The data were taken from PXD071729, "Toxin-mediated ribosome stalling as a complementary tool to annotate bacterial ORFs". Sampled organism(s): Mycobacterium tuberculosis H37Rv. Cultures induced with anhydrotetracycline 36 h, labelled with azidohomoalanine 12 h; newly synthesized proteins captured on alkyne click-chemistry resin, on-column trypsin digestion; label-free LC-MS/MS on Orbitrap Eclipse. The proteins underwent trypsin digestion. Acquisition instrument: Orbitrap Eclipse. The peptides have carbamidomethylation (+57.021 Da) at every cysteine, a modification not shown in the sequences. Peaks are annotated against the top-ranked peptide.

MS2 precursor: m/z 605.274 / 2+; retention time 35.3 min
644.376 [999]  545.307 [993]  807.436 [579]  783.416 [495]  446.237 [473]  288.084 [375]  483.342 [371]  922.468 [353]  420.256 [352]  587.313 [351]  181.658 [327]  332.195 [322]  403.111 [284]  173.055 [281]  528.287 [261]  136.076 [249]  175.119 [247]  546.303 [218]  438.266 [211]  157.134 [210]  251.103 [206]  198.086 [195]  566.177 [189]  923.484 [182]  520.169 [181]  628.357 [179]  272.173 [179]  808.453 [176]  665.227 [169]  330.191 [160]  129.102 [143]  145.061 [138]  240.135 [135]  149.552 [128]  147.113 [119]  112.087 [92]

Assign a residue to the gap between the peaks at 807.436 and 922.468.
The spacing comes out at 115.032. That corresponds to aspartate (D), residue mass 115.027.

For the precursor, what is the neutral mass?
A neutral mass of 1208.533 Da follows from (m/z − 1.00728) × 2.

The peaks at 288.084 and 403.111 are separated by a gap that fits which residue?
The spacing of 115.027 matches aspartate (D), whose residue mass is 115.027.

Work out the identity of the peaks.
147.113 -> y1 +K | 332.195 -> y3 +GQ | 446.237 -> y4 +N | 545.307 -> y5 +V | 644.376 -> y6 +V | 807.436 -> y7 +Y | 922.468 -> y8 +D | 173.055 -> b2 +DG | 288.084 -> b3 +D | 403.111 -> b4 +D | 566.177 -> b5 +Y | 129.102 -> y1-18 | 145.061 -> a2 | 136.076 -> imm(Y)

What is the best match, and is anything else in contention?
DGDDYVVNGQK
Conf.: very high

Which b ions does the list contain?
b2, b3, b4 and b5.